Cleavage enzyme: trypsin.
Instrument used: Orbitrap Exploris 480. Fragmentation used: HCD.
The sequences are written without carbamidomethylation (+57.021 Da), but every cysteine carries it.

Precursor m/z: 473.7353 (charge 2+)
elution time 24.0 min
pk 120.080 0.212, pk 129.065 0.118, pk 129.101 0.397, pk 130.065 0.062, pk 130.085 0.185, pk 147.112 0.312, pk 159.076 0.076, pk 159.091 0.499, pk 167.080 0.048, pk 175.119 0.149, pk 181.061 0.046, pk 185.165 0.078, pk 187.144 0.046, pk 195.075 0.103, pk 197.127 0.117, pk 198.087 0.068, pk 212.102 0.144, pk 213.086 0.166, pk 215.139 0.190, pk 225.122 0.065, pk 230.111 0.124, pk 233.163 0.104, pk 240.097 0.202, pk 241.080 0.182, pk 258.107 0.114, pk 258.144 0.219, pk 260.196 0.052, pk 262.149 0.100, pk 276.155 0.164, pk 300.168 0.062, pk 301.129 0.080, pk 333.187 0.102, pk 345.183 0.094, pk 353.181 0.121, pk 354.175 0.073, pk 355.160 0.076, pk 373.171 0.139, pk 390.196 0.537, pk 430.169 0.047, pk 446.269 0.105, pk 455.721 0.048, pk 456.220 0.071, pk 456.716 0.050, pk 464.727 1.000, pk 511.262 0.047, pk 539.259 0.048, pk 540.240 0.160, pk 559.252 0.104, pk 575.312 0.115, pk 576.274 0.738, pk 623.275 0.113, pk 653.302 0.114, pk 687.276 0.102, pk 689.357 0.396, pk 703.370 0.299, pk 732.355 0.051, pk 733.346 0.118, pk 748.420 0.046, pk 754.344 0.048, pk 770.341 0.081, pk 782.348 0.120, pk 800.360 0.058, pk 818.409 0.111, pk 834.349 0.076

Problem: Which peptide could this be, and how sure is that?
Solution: QELWNEK
Chance of being right: 0.99

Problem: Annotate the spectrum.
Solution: {"129.101": "y1-H2O", "130.085": "y1-NH3", "147.112": "y1", "159.091": "immonium W", "230.111": "a2", "240.097": "b2-H2O", "241.080": "b2-NH3", "258.107": "b2", "258.144": "y2-H2O", "276.155": "y2", "300.168": "internal LW", "301.129": "internal WN", "345.183": "y5^2", "353.181": "b3-H2O", "373.171": "y3-NH3", "390.196": "y3", "430.169": "internal WNE", "464.727": "precursor-H2O^2", "539.259": "b4-H2O", "540.240": "b4-NH3", "559.252": "y4-NH3", "576.274": "y4", "653.302": "b5-H2O", "689.357": "y5", "782.348": "b6-H2O", "800.360": "b6", "818.409": "y6"}

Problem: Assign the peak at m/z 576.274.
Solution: What appears at m/z 576.274 is y4, namely the last 4 residues (WNEK), charge 1+.

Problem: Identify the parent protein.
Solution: Obg-like ATPase 1 (ola-1, P91917), residues 200 to 206.

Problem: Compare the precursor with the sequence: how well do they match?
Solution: The computed m/z is 473.7351; the error is therefore +0.5 ppm.